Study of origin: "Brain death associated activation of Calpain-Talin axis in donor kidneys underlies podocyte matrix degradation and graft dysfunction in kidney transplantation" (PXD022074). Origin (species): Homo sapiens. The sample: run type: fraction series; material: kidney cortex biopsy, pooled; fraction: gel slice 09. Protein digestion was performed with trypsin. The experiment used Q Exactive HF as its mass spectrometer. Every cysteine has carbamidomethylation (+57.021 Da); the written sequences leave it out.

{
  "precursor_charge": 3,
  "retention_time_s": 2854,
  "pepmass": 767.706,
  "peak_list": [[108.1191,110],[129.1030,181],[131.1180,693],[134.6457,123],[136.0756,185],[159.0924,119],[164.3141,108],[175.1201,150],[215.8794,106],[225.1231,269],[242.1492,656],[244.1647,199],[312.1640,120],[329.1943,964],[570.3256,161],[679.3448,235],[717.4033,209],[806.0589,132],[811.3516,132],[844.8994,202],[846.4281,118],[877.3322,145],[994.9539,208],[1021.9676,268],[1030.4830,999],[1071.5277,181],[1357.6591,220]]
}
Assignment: LQANWNRAEEENEFQIPGR - high, 90%
Monoisotopic mass: 2300.0934 Da
Matched intensity: 63%
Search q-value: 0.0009
Protein match: Spartin (SPART, Q8N0X7)
Precursor neutral mass: 2300.096 Da
Order taken from the database: L1-Q2, N4-W5, N6-E13, Q15-I16, P17-G18
What each peak is: 1030.4830 (y17++), 329.1943 (y3), 242.1492 (b2), 225.1231 (b2-NH3), 1021.9676 (y17-NH3++), 717.4033 (y6), 994.9539 (y16++), 844.8994 (y14++), 1071.5277 (y9-H2O), 570.3256 (y5), 175.1201 (y1), 312.1640 (y3-NH3), 159.0924 (W immonium)